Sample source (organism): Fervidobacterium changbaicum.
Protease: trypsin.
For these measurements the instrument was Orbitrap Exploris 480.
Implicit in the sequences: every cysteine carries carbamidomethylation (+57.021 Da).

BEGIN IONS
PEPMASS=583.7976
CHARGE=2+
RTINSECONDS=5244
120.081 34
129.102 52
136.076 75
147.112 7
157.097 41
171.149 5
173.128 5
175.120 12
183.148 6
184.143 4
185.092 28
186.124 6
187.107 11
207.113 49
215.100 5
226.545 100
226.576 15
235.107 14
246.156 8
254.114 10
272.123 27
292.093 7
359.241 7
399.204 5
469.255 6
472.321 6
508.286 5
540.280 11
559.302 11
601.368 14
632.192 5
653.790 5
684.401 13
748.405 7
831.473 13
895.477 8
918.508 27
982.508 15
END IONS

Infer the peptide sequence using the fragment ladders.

In neutral form, the 2+ precursor at m/z 583.7976 has a mass of 1165.581 Da.

Beginning at water plus a proton (19.018), read the y ions from the C-terminus:
y1 175.120: +156.102 = R
y2 246.156: +71.036 = A
y3 359.241: +113.085 = L/I
y4 472.321: +113.080 = L/I
y5 601.368: +129.047 = E
y6 748.405: +147.037 = M(+15.99)
y7 895.477: +147.072 = F
y8 982.508: +87.031 = S
From the final y ion to the full peptide (MH+): 184.08 = a gap (could be P + S, in either order)

For the b series, read from the N-terminus and start from a proton (1.007):
b2 185.092: +184.085 = a gap (could be P + S, in either order)
b3 272.123: +87.031 = S

These singly charged ions give only part of the sequence: <gap 184.085>SFM[Oxidation]ELLAR. Each L may be isoleucine.

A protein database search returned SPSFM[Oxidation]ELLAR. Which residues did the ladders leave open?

SP accounts for the 184.085 gap (calc. 184.085).
The peptide's calculated mass is 1165.580 Da.

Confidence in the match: very strong
Fragment ions:
imm F: 120.08
a2: 157.10
y1: 175.12
b2: 185.09
y2: 246.16
b3-H2O: 254.11
b3: 272.12
y3: 359.24
y4: 472.32
y9-CH4SO++: 508.29
y9++: 540.28
y5: 601.37
y6-CH4SO: 684.40
y6: 748.41
y7-CH4SO: 831.47
y7: 895.48
y8-CH4SO: 918.51
y8: 982.51